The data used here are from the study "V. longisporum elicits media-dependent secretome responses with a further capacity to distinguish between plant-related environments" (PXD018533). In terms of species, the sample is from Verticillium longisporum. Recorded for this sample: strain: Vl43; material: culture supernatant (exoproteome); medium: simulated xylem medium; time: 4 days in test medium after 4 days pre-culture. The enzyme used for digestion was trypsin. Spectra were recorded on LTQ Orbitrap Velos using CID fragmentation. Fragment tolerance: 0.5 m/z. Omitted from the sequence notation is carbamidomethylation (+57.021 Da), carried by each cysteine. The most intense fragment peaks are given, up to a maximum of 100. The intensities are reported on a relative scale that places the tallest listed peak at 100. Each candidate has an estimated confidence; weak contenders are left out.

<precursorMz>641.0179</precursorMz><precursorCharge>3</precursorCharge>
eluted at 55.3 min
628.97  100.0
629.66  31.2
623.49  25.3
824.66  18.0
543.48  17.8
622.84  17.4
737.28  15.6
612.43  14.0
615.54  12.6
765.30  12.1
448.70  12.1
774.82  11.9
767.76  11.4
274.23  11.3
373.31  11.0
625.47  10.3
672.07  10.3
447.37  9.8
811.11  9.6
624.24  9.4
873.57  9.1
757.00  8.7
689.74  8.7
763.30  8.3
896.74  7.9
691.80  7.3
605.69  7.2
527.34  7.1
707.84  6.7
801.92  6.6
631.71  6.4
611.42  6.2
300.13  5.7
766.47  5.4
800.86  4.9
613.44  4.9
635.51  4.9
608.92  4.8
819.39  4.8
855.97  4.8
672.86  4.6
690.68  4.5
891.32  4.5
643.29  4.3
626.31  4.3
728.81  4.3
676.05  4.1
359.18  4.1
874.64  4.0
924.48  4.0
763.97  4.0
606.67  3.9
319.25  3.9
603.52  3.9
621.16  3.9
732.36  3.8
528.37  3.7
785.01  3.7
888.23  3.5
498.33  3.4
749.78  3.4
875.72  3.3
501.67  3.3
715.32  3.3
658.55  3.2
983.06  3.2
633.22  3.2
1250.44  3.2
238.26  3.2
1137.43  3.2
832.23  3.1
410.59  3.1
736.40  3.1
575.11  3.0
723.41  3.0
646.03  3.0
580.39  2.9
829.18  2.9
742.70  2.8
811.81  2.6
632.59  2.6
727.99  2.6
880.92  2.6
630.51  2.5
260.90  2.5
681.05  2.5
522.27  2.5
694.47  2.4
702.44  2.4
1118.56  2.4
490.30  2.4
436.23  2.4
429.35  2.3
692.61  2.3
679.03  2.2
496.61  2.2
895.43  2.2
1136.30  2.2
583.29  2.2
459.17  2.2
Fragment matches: 274.23 [y(2) or b(3)] | 373.31 [y(3)] | 543.48 [y(5)] | 615.54 [y(13)^2] | 625.47 [b(14)^2] | 689.74 [b(15)^2] | 763.30 [b(8)] | 774.82 [b(17)^2] | 824.66 [y(17)^2 or b(18)^2]
Sequences that fit:
1. ATTIASFAGATSGIEGLVVR (0.99)
Modified residues: none
Elemental formula: C84H141N23O28
Error: +0.1 ppm
Cleavages seen: 5 of 19
Measured neutral mass: 1920.032 Da
Stretches of unproven order: A1-F7, G9-I14, G16-L17, V18-R20